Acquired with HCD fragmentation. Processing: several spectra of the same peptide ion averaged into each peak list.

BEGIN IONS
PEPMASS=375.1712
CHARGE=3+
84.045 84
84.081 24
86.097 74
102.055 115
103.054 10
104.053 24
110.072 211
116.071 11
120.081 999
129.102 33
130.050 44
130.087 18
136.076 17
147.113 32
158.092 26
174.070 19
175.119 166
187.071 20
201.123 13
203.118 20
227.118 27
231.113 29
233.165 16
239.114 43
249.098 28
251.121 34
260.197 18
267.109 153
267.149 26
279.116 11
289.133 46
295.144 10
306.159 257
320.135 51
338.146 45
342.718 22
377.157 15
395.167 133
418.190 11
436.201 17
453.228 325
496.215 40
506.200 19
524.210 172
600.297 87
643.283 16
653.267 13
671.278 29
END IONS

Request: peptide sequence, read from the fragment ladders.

With m/z 375.1712 and charge 3+, the precursor has a neutral mass of 1122.492 Da.

Stepping through the y ions from the C-terminus, beginning from water plus a proton (19.018):
y1 175.119: +156.101 = R
y2 306.159: +131.040 = M
y3 453.228: +147.069 = F
y4 600.297: +147.069 = F
MH+ exceeds the last y ion by 523.20, corresponding to a stretch that the mass alone does not identify

Beginning at a proton (1.007), read the b ions from the N-terminus:
b2 267.109: +266.102 = a mass that would fit E + H
b3 338.146: +71.037 = A
b4 395.167: +57.021 = G
b5 524.210: +129.043 = E
b6 671.278: +147.068 = F
From the final b ion to the whole peptide (MH+ minus water): 434.21 = a stretch that the mass alone does not identify

Sequence with mass gaps: <266.102>AGEFFMR.

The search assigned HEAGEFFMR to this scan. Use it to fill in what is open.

266.102 = HE (calculated 266.102)
Whole peptide: calculated 1122.492 Da, measured 1122.492.

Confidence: 0.99
Annotation: 175.119 is y1, 306.159 is y2, 453.228 is y3, 227.118 is y3++, 600.297 is y4, 267.109 is b2, 338.146 is b3, 395.167 is b4, 524.210 is b5, 671.278 is b6, 158.092 is y1-NH3, 289.133 is y2-NH3, 436.201 is y3-NH3, 249.098 is b2-H2O, 320.135 is b3-H2O, 377.157 is b4-H2O, 506.200 is b5-H2O, 653.267 is b6-H2O, 239.114 is a2, 496.215 is a5, 643.283 is a6, 187.071 is int GE, 251.121 is int FM-CO, 267.149 is int FF-CO, 279.116 is int FM, 295.144 is int FF, 84.045 is imm E-H2O, 102.055 is imm E, 104.053 is imm M, 110.072 is imm H, 120.081 is imm F